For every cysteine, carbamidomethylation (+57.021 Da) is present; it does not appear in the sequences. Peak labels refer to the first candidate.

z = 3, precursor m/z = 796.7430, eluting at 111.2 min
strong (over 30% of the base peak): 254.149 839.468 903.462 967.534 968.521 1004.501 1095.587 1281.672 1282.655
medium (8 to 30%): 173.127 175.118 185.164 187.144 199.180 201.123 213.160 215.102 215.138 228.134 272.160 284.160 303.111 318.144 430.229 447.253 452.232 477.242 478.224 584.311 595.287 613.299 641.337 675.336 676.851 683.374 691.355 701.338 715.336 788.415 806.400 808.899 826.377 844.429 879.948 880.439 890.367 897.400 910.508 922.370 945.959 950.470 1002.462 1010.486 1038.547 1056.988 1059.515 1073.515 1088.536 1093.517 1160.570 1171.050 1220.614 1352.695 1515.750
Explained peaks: 447.253 -> y5, 584.311 -> y6 +H, 683.374 -> y7 +V, 839.468 -> y9 +GV, 910.508 -> y10 +A, 967.534 -> y11 +G, 1095.587 -> y13 +GA, 1281.672 -> y14 +W, 641.337 -> y14++, 1352.695 -> y15 +A, 676.851 -> y15++, 1515.750 -> y16 +Y, 808.899 -> y17++ +T, 844.429 -> y18++ +A, 879.948 -> y19++ +A, 272.160 -> b3 +GTI, 201.123 -> y2-NH3, 430.229 -> y5-NH3, 254.149 -> b3-H2O, 613.299 -> b6-NH3, 187.144 -> internal TI-CO, 215.138 -> internal TI, 228.134 -> internal LN
Top candidate: GTILNMAATYAWGAGAGVVHSAAAK [near certain, 99%]
Monoisotopic mass: 2387.2056 Da | Precursor mass error: +0.7 ppm | Explained intensity: 46% | Order not fixed by the main ion series: G1-I3, L4-M6, G13-A14, G17-V18, S21-K25

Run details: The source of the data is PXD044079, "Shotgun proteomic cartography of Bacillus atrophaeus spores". Organism of origin: Bacillus atrophaeus ATCC 9372. The sample: strain: ATCC 9372; material: spores; extract: SDS-PAGE single band, trypsin digest. The digesting enzyme was trypsin. The peptides were measured on Q Exactive HF.